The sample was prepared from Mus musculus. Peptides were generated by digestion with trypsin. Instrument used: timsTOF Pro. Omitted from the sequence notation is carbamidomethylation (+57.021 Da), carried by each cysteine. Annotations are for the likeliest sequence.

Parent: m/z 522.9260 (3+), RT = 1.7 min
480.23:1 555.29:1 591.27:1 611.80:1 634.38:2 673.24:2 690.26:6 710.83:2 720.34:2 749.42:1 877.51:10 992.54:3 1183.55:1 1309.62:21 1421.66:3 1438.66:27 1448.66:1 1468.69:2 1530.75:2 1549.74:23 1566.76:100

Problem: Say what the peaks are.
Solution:
y12+++ 480.23
y10++ 611.80
y5 634.38
b6-NH3 673.24
b6 690.26
b12++ 710.83
y7 877.51
y8 992.54
y11 1309.62
y12-NH3 1421.66
y12 1438.66
precursor 1566.76

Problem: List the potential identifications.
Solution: KESDDDSRPPHRK
Confidence: firm, 99%